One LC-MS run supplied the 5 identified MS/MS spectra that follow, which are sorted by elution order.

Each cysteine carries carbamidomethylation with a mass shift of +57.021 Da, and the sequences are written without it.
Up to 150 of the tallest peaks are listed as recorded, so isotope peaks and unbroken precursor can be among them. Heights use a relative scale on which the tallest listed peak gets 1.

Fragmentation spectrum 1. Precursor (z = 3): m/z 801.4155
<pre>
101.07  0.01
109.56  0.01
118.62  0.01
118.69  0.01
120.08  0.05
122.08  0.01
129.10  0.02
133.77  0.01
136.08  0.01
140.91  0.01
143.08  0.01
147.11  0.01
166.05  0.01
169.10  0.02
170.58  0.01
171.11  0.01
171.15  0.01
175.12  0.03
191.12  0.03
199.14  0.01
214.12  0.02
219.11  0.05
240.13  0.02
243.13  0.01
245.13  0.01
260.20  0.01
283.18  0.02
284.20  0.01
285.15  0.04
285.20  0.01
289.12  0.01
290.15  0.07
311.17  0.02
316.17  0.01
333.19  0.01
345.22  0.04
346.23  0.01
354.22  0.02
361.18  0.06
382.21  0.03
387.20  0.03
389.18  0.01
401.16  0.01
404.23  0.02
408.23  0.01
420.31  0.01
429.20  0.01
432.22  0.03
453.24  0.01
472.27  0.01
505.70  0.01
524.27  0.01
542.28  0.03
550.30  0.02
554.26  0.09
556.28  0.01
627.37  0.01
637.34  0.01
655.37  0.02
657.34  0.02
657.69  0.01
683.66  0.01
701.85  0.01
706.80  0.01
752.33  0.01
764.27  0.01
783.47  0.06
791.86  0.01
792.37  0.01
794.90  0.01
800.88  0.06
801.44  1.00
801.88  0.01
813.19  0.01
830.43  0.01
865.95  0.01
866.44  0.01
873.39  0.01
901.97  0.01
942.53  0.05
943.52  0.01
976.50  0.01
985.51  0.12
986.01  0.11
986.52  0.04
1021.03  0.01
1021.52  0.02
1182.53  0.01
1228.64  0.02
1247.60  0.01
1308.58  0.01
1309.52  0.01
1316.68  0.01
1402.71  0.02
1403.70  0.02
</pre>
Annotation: {"120.08": "immonium F", "129.10": "y1-H2O", "147.11": "y1", "191.12": "a2", "214.12": "AAA internal", "219.11": "b2", "240.13": "AAP internal", "285.15": "AAAA internal", "290.15": "b3", "311.17": "AAAP internal", "333.19": "a4", "361.18": "b4", "382.21": "PAAAA internal", "404.23": "a5", "432.22": "b5", "701.85": "y15++", "794.90": "y17++", "830.43": "y18++", "865.95": "y19++", "942.53": "y9", "976.50": "y22-H2O++", "985.51": "y22++", "986.01": "y22++ isotope", "986.52": "y22++ 2nd isotope", "1021.03": "y23++", "1228.64": "y13", "1402.71": "y15", "1403.70": "y15 isotope"}
Potential peptides:
* FAAAAPAAAASVSSGSAAPAAAKVEEK as its M+1 isotope | 90%

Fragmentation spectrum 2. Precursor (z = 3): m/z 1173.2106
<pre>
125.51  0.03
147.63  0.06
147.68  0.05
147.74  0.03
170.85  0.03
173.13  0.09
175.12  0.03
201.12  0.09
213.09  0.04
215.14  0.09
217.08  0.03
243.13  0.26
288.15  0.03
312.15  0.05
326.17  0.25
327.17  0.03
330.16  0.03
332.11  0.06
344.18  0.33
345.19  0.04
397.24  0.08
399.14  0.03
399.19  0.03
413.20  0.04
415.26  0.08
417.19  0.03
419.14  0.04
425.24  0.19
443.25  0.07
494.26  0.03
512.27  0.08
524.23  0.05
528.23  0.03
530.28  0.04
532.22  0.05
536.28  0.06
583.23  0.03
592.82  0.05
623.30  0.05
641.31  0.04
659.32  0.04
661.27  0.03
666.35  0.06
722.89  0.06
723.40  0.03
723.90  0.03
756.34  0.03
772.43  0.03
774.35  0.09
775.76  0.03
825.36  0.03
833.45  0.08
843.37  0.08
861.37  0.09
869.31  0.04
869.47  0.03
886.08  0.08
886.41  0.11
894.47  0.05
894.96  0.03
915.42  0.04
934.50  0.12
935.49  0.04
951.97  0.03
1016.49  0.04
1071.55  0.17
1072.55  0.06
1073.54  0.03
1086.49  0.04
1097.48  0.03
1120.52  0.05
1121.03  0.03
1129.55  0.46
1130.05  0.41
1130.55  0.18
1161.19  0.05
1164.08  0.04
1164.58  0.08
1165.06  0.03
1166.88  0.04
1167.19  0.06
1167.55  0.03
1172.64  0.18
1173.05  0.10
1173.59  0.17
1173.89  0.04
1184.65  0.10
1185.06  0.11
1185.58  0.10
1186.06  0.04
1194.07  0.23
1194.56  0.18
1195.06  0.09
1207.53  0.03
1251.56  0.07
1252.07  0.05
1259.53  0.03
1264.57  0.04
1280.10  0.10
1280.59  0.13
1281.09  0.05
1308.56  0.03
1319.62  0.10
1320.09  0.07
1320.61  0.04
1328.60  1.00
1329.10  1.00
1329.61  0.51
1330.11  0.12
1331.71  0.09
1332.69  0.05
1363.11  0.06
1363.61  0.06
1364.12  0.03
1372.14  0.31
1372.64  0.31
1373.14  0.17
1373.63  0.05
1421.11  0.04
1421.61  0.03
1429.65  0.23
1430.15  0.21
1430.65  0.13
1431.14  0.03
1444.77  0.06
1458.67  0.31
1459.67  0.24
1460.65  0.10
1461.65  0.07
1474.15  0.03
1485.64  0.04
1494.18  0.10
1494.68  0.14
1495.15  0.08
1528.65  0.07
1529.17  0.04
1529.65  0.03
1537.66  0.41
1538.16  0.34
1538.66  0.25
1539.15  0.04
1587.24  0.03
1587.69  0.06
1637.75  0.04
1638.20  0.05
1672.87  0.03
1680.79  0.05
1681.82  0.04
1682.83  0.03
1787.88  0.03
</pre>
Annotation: {"173.13": "TV-CO internal", "201.12": "TV internal", "215.14": "a2", "217.08": "SE internal", "243.13": "b2", "288.15": "TVS internal", "312.15": "ETV-H2O internal", "326.17": "b3-H2O", "327.17": "TSR-H2O internal", "330.16": "ETV internal", "332.11": "SED internal", "344.18": "b3", "345.19": "TSR internal", "415.26": "a4", "417.19": "ETVS internal", "419.14": "SEDS internal", "425.24": "b4-H2O", "443.25": "b4", "512.27": "b5-H2O", "530.28": "b5", "536.28": "y10++", "592.82": "y11++", "641.31": "b6-H2O", "659.32": "b6", "666.35": "y12++", "722.89": "y13++", "756.34": "b7-H2O", "772.43": "y14++", "774.35": "b7", "833.45": "y8", "843.37": "b8-H2O", "861.37": "b8", "894.47": "y16++", "934.50": "y9", "951.97": "y17++", "1016.49": "y18++", "1071.55": "y10", "1120.52": "y20-H2O++", "1121.03": "y20-H2O++ isotope", "1129.55": "y20++", "1130.05": "y20++ isotope", "1130.55": "y20++ 2nd isotope", "1166.88": "precursor-H2O+++", "1167.19": "precursor-NH3+++", "1184.65": "y11", "1185.06": "y21-H2O++", "1185.58": "y21-NH3++", "1194.07": "y21++", "1194.56": "y21++ isotope", "1195.06": "y21++ 2nd isotope", "1251.56": "y22++", "1252.07": "y22++ isotope", "1259.53": "b12", "1280.10": "y23++", "1280.59": "y23++ isotope", "1281.09": "y23++ 2nd isotope", "1319.62": "y24-H2O++", "1320.09": "y24-NH3++", "1328.60": "y24++", "1329.10": "y24++ isotope", "1329.61": "y24++ 2nd isotope", "1330.11": "y24++ 3rd isotope", "1331.71": "y12", "1363.11": "y25-H2O++", "1363.61": "y25-H2O++ isotope", "1364.12": "y25-H2O++ 2nd isotope", "1372.14": "y25++", "1372.64": "y25++ isotope", "1373.14": "y25++ 2nd isotope", "1373.63": "y25++ 3rd isotope", "1429.65": "y26++", "1430.15": "y26++ isotope", "1430.65": "y26++ 2nd isotope", "1431.14": "y26++ 3rd isotope", "1444.77": "y13", "1485.64": "b14", "1494.18": "y27++", "1494.68": "y27++ isotope", "1537.66": "y28++", "1538.16": "y28++ isotope", "1538.66": "y28++ 2nd isotope", "1587.24": "y29++", "1637.75": "y30++", "1672.87": "y15"}
Potential peptides:
* LETVSEDSPGDEPEEDDEVLFLHTSGTTSRPK as its M+1 isotope | 99%

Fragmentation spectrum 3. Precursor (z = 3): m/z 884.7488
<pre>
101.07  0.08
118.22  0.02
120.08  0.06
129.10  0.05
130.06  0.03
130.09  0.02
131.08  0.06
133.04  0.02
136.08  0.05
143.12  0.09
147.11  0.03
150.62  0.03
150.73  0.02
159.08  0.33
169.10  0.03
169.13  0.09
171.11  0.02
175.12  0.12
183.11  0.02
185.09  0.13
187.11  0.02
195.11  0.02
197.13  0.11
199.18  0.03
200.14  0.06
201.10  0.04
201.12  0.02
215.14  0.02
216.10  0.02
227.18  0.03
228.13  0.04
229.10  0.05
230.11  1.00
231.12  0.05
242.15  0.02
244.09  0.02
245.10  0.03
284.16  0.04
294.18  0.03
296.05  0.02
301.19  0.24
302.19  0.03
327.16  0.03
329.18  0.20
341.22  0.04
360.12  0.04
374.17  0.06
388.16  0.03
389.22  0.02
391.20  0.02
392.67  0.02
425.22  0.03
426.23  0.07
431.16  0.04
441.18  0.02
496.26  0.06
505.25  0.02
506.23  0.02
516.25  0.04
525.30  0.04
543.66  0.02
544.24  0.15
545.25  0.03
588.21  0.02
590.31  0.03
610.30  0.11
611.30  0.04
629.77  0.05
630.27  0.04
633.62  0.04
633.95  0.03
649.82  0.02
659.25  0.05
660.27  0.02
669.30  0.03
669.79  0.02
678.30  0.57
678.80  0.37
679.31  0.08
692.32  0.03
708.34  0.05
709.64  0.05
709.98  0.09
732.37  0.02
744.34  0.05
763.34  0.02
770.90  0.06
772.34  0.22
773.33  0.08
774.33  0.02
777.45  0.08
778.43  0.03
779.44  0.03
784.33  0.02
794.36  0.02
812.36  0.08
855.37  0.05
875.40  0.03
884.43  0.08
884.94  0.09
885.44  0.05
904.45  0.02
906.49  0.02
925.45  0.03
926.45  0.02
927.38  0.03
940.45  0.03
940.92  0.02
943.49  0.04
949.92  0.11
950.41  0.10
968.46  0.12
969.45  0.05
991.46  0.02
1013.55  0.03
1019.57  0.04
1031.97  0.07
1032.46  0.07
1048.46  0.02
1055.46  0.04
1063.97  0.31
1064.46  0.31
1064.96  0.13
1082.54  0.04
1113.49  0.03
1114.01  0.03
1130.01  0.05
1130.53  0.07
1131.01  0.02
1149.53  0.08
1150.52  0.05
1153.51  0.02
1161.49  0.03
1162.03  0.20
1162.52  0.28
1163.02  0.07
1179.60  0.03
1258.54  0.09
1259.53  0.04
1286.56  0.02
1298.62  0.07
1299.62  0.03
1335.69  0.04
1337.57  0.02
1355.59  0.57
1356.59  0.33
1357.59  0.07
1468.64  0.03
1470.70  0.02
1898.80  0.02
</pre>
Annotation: {"120.08": "immonium F", "131.08": "a2", "143.12": "AV-CO internal", "159.08": "b2", "169.13": "VP-CO internal", "171.11": "AV internal", "175.12": "y1", "185.09": "PS internal", "195.11": "PP internal", "197.13": "VP internal", "201.10": "PM-CO internal", "229.10": "PM internal", "230.11": "b3", "231.12": "b3 isotope", "242.15": "AAV internal", "294.18": "PVP internal", "301.19": "a4", "302.19": "a4 isotope", "329.18": "b4", "360.12": "PDM[Oxidation] internal", "425.22": "PVPM internal", "426.23": "b5", "431.16": "PDM[Oxidation]A internal", "496.26": "y4", "525.30": "b6", "544.24": "PDM[Oxidation]AL internal", "545.25": "PDM[Oxidation]AL internal isotope", "588.21": "PMPDM[Oxidation] internal", "610.30": "y5", "611.30": "y5 isotope", "629.77": "y11++", "630.27": "y11++ isotope", "659.25": "PMPDM[Oxidation]A internal", "669.30": "y12-H2O++", "669.79": "y12-NH3++", "678.30": "y12++", "678.80": "y12++ isotope", "679.31": "y12++ 2nd isotope", "794.36": "y7-H2O", "812.36": "y7", "927.38": "y8", "940.92": "y17-H2O++", "949.92": "y17++", "1055.46": "y19-NH3++", "1063.97": "y19++", "1064.46": "y19++ isotope", "1064.96": "y19++ 2nd isotope", "1113.49": "y20++", "1153.51": "y21-NH3++", "1161.49": "y10", "1162.03": "y21++", "1162.52": "y21++ isotope", "1163.02": "y21++ 2nd isotope", "1258.54": "y11", "1355.59": "y12", "1356.59": "y12 isotope", "1357.59": "y12 2nd isotope"}
Potential peptides:
* SAAVPVPMPDM[Oxidation]ALPPSFDSDNPSHR as its M+1 isotope | 95%

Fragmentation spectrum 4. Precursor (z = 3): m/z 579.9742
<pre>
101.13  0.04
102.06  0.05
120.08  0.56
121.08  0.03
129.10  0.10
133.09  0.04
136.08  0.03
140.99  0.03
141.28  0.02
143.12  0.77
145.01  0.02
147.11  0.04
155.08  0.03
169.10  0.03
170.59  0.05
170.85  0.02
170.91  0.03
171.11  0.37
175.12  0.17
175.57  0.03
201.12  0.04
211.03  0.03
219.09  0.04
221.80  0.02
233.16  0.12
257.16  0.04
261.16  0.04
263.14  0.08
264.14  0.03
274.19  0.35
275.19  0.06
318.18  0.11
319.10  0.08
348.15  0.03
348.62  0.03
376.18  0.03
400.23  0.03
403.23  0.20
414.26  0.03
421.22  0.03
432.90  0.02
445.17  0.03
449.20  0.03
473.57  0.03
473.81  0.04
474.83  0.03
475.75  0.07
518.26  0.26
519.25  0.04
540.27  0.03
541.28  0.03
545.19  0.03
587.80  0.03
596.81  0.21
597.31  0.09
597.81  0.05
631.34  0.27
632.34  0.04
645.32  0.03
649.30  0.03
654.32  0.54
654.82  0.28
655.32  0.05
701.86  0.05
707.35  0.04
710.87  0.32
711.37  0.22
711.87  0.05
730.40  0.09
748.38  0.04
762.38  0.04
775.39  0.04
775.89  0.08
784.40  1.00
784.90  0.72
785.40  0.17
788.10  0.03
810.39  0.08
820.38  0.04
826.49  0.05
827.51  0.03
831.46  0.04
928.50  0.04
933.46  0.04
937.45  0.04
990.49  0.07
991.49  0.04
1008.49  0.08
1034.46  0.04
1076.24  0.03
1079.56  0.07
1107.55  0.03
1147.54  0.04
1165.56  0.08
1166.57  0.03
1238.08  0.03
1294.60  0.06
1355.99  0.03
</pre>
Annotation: {"102.06": "immonium E", "120.08": "immonium F", "121.08": "immonium F isotope", "143.12": "a2", "171.11": "b2", "175.12": "y1", "201.12": "TV internal", "257.16": "y2-NH3", "274.19": "y2", "275.19": "y2 isotope", "318.18": "b3", "376.18": "FLD internal", "403.23": "y3", "449.20": "E[Cation:Na]PTV internal", "518.26": "y4", "540.27": "y9++", "587.80": "y10-H2O++", "596.81": "y10++", "597.31": "y10++ isotope", "597.81": "y10++ 2nd isotope", "631.34": "y5", "632.34": "y5 isotope", "645.32": "y11-H2O++", "654.32": "y11++", "654.82": "y11++ isotope", "701.86": "y12-H2O++", "710.87": "y12++", "711.37": "y12++ isotope", "711.87": "y12++ 2nd isotope", "730.40": "y6", "775.39": "y13-H2O++", "775.89": "y13-NH3++", "784.40": "y13++", "784.90": "y13++ isotope", "785.40": "y13++ 2nd isotope", "810.39": "b7", "831.46": "y7", "928.50": "y8", "990.49": "b9-H2O", "991.49": "b9-H2O isotope", "1008.49": "b9", "1079.56": "a10", "1107.55": "b10"}
Potential peptides:
* AVFLDLEPTVIDEVR, carrying a sodium ion in place of a proton (+21.982 Da) at an undetermined site | 90%

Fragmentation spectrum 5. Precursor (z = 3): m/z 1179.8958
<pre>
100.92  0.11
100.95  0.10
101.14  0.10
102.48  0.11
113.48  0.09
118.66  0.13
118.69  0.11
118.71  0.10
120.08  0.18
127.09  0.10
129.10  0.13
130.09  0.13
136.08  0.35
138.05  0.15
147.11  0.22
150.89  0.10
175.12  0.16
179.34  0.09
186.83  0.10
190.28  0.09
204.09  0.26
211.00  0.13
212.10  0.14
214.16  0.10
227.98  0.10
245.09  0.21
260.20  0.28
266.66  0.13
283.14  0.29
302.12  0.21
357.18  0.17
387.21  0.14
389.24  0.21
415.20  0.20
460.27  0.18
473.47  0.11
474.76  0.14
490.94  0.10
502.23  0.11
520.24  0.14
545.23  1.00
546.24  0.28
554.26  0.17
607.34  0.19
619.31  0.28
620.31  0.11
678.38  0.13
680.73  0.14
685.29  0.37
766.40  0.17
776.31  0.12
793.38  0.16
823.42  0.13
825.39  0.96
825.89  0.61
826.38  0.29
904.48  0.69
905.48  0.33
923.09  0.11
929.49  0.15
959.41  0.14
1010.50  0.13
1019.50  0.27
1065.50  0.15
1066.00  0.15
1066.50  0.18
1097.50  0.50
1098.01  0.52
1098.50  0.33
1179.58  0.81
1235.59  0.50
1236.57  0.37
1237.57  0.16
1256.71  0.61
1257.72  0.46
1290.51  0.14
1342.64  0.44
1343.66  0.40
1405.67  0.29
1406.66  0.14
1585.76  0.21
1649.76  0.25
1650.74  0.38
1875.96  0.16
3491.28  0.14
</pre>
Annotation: {"120.08": "immonium F", "129.10": "y1-H2O", "130.09": "y1-NH3", "136.08": "immonium Y", "147.11": "y1", "212.10": "GGP internal", "260.20": "y2", "283.14": "PGGA internal", "302.12": "PM[Oxidation]G internal", "389.24": "y3", "415.20": "PM[Oxidation]GL internal", "460.27": "y4", "502.23": "PM[Oxidation]GLS internal", "545.23": "PGGAFD internal", "546.24": "PGGAFD internal isotope", "607.34": "y5", "678.38": "y6", "766.40": "b9", "793.38": "y15-CH4SO++", "825.39": "y15++", "825.89": "y15++ isotope", "826.38": "y15++ 2nd isotope", "904.48": "y8", "905.48": "y8 isotope", "1019.50": "y9", "1065.50": "y21-CH4SO++", "1066.00": "y21-CH4SO++ isotope", "1066.50": "y21-CH4SO++ 2nd isotope", "1097.50": "y21++", "1098.01": "y21++ isotope", "1098.50": "y21++ 2nd isotope", "1235.59": "y11", "1405.67": "y13", "1649.76": "y15"}
Potential peptides:
* IGGGPLGDVAGDGLYPGGAFDPM[Oxidation]GLSEDPEAFAELK as its M+2 isotope | 85%
* something unlisted | 15%

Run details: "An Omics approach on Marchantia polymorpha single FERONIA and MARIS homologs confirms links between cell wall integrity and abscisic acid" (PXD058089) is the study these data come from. Sample from Marchantia polymorpha. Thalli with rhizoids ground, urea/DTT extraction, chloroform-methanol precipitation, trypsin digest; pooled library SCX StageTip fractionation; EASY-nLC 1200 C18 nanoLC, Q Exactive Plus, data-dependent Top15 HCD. Sample conditions: run type: fraction series; material: thallus with rhizoids; pooled conditions: Tak-1, Tak-2, Mpfer-1, Mpmri-1; extract: strong cation exchange fractionation; fraction: SCX fraction 6. Peptides were produced with trypsin as the protease. Fragmentation was carried out by HCD, with Q Exactive Plus as the instrument.